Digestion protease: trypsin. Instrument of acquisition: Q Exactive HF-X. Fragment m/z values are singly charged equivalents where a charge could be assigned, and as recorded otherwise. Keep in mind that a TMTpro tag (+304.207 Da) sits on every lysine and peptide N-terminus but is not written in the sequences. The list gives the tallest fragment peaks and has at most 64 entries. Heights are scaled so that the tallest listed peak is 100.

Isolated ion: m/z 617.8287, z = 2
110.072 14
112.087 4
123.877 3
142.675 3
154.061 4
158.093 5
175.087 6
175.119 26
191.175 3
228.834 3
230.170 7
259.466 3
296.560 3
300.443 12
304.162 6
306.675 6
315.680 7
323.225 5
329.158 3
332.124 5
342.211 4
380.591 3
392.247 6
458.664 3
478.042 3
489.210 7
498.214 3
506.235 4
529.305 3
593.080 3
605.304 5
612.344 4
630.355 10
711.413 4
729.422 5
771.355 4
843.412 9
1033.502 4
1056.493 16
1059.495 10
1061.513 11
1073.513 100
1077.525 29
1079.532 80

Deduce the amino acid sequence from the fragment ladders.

Precursor m/z = 617.8287, charge = 2+, neutral mass = 1233.643 Da.

y series, C-terminal residue first, counted from water plus a proton (19.018):
y1 175.119: +156.101 = R
y2 304.162: +129.043 = E
y(n) 506.235: +202.073 = possibly A + M, or C + V, or D + S
y(n) 605.304: +99.069 = V
y(n) 843.412: +238.108 = possibly H + T
Interval from the last y ion to the full peptide (MH+): 391.24 = S with the terminal +304.21

b ions, from the N-terminus, starting at a proton (1.007):
b1 392.247: +391.240 = S with the terminal +304.21
b2 529.305: +137.058 = H
b3 630.355: +101.050 = T
b4 729.422: +99.067 = V
From: last b ion; to: whole peptide (MH+ - H2O); difference: 487.22 = a gap, not read here

That gives SHTV[gap 202.073]ER; these steps do not settle the rest.

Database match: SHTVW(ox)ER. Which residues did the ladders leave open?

202.073 = W(ox) (calculated 202.074)
The whole peptide comes to 1233.643 Da, against 1233.643 measured.

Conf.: 0.90
What each peak is:
175.119,y1
304.162,y2
506.235,y3
605.304,y4
843.412,y6
392.247,b1
529.305,b2
630.355,b3
729.422,b4
158.093,y1-NH3
489.210,y3-NH3
612.344,b3-H2O
711.413,b4-H2O
110.072,immonium H
112.087,immonium R-NH3